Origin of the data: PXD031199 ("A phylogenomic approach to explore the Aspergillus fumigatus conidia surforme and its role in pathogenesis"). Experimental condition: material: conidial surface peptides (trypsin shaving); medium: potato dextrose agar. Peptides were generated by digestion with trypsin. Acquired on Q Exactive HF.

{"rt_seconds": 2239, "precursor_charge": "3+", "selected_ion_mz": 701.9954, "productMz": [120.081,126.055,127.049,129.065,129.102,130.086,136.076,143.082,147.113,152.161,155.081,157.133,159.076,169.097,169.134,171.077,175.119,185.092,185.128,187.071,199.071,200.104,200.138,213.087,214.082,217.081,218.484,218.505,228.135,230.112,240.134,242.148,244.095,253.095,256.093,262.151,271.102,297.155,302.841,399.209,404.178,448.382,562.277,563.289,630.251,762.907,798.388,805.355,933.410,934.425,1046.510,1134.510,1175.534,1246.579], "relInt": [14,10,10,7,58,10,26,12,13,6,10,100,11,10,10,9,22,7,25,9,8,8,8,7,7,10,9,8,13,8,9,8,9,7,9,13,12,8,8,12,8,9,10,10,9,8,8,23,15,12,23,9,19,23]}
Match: AIGSGSEGAQAELQNEYHRS (0.99)
PTMs: none; Matched intensity: 40%; Backbone bonds with an ion: 10 of 19; Stretches of unproven order: A1-I2, S4-Q10, N15-E16, R19-S20
Ions assigned: 262.151 = y2, 399.209 = y3, 562.277 = y4, 805.355 = y6, 933.410 = y7, 1046.510 = y8, 1175.534 = y9, 1246.579 = y10, 185.128 = b2, 242.148 = b3, 157.133 = a2, 136.076 = immonium Y